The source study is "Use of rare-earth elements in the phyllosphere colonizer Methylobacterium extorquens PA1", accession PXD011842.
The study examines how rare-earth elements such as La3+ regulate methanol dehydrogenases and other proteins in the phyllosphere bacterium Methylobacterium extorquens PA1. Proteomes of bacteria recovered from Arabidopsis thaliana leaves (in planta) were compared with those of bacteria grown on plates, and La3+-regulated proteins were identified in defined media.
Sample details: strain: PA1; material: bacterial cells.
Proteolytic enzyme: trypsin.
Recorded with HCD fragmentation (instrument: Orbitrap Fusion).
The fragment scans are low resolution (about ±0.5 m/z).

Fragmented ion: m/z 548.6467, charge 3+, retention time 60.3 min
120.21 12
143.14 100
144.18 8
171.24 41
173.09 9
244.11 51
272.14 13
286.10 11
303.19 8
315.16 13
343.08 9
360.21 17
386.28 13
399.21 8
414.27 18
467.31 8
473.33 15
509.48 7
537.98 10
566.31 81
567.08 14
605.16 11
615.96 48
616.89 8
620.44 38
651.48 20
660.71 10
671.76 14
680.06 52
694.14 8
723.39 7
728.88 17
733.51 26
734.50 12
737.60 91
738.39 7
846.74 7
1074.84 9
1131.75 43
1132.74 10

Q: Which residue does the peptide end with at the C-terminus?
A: K, that is, lysine.

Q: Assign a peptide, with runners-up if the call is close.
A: AVDGAVGGGNLLFLGRK (prob. 99%)

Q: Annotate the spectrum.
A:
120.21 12 imm F
143.14 100 a2
144.18 8 n/a
171.24 41 b2
173.09 9 n/a
244.11 51 n/a
272.14 13 n/a
286.10 11 b3
303.19 8 y2
315.16 13 a4
343.08 9 b4 or b9^2
360.21 17 y3
386.28 13 a5
399.21 8 n/a
414.27 18 b5
467.31 8 n/a
473.33 15 y4
509.48 7 y9^2
537.98 10 y10^2
566.31 81 y11^2
567.08 14 n/a
605.16 11 n/a
615.96 48 y12^2
616.89 8 n/a
620.44 38 y5
651.48 20 y13^2
660.71 10 n/a
671.76 14 b15^2 or y14-NH3^2
680.06 52 y14^2
694.14 8 n/a
723.39 7 n/a
728.88 17 n/a
733.51 26 y6
734.50 12 y6+i
737.60 91 y15^2
738.39 7 n/a
846.74 7 y7
1074.84 9 n/a
1131.75 43 y11
1132.74 10 y11+i